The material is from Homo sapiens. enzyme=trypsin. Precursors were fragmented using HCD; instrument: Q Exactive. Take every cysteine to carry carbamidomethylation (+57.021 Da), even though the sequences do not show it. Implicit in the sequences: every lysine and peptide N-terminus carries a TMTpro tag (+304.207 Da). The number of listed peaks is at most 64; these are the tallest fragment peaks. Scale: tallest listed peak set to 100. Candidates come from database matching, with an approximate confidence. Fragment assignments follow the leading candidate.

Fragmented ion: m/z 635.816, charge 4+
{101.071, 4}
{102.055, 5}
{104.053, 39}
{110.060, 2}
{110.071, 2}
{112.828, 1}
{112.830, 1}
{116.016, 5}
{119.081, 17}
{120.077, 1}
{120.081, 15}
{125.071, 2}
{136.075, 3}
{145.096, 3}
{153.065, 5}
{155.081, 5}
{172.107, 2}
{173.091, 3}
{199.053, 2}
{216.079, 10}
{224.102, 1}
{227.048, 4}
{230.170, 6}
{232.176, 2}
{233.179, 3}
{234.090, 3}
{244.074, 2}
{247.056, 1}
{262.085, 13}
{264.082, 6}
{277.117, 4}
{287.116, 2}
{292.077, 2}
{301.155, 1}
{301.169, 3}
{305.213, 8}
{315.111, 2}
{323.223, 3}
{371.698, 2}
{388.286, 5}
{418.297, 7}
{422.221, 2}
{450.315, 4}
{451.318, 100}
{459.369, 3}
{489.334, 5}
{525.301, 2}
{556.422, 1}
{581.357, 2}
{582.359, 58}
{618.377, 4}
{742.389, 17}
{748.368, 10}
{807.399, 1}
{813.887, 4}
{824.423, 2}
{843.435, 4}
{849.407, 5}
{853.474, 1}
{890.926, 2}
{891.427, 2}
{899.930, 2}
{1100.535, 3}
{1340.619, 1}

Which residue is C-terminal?
Lysine, K.

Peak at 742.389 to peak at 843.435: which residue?
It works out to 101.046, which fits threonine (T) (residue mass 101.048).

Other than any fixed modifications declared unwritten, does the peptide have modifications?
No modifications to list.

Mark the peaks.
Q immonium (101.07); E immonium (102.06); M immonium (104.05); Y immonium (136.08); internal-AT-CO (145.10); internal-AT-H2O (155.08); internal-AT (173.09); internal-TC-CO (234.09); internal-TC-H2O (244.07); internal-TC (262.09); internal-CM-CO (264.08); internal-CM (292.08); cleaved tag (305.21); y3++ (371.70); b1+ (418.30); y4++ (422.22); y1+ (451.32); b2+ (489.33); y2+ (582.36); b3+ (618.38); y3+ (742.39); b10++ (748.37); b11++ (813.89); y4+ (843.44); b12++ (849.41); b13-H2O++ (890.93); b13-H2O++ 13C (891.43); b13++ (899.93)

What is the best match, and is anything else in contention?
LAEQAERYDDMATCMK [0.99]

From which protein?
14-3-3 protein theta (YWHAQ, P27348), residues 12 to 27.

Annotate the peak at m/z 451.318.
m/z 451.318 is assigned as y1+, that is, the last residue (K), charge 1+.

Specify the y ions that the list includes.
y1, y2, y3 and y4.

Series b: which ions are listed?
b1, b2, b3, b10, b11, b12 and b13.